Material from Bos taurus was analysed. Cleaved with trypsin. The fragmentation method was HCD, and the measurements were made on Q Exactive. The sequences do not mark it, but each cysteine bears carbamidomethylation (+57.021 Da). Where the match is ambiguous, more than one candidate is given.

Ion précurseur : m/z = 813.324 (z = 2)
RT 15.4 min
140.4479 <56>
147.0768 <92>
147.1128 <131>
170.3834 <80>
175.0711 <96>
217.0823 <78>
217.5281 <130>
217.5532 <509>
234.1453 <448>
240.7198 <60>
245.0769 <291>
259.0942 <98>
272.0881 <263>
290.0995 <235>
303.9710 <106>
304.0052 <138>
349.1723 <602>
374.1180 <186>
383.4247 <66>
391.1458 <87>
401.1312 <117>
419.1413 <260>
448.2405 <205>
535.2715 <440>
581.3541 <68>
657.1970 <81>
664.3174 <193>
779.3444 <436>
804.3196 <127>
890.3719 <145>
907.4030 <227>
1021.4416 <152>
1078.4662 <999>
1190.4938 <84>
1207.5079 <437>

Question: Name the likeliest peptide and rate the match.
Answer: SSDEEGNQDESVDSK
Confidence in the match: 0.99

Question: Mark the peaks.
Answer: a2 = 147.0768, y1 = 147.1128, b2 = 175.0711, internal-ES = 217.0823, y2 = 234.1453, internal-DE = 245.0769, internal-EE = 259.0942, b3-H2O = 272.0881, b3 = 290.0995, y3 = 349.1723, internal-DEE = 374.1180, a4 = 391.1458, b4-H2O = 401.1312, b4 = 419.1413, y4 = 448.2405, y5 = 535.2715, y6 = 664.3174, y7 = 779.3444, precursor-H2O²⁺ = 804.3196, y8-NH3 = 890.3719, y8 = 907.4030, y9 = 1021.4416, y10 = 1078.4662, y11-NH3 = 1190.4938, y11 = 1207.5079

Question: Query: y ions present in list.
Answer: y1, y2, y3, y4, y5, y6, y7, y8, y9, y10 and y11.

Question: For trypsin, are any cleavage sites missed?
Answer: None.

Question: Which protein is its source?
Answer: Protein sel-1 homolog 1 (SEL1L, F1MGJ5), residues 22 to 36.